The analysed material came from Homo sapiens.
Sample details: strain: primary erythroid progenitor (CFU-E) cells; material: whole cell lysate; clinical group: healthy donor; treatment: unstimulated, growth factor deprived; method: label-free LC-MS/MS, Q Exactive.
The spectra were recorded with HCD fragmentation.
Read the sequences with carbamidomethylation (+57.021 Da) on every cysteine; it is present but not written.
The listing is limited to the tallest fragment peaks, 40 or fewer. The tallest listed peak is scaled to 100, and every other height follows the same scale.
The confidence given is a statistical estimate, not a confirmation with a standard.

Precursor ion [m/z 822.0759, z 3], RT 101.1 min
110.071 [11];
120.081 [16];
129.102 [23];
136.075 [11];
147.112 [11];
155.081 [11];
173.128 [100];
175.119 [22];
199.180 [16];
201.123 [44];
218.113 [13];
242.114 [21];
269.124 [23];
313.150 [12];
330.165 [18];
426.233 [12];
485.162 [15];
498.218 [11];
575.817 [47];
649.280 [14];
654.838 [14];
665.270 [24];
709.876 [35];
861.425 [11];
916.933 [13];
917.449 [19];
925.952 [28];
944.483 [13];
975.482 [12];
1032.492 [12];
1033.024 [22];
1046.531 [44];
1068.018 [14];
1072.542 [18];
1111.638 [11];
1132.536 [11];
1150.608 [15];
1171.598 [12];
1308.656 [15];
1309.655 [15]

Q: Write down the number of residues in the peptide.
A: 22 residues long.

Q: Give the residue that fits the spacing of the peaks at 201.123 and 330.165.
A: The match is glutamate (E): gap 129.042, residue mass 129.043.

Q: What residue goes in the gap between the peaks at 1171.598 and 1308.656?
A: The residue mass of histidine (H) is 137.059, which matches the gap of 137.058.

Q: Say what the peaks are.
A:
immonium H	110.07
a2	173.13
y1	175.12
b2	201.12
b3	330.17
b5-NH3	498.22
y11^2	654.84
y15^2	861.43
y16-H2O^2	916.93
b17^2	917.45
y16^2	925.95
y8	944.48
y17^2	975.48
y18^2	1032.49
y19^2	1068.02
y9	1072.54
y20^2	1132.54
y10	1171.60
y11	1308.66
y11+i	1309.66

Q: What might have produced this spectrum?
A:
#1 SIEANVENAEVHVQQANQQLSR (firm, 99%)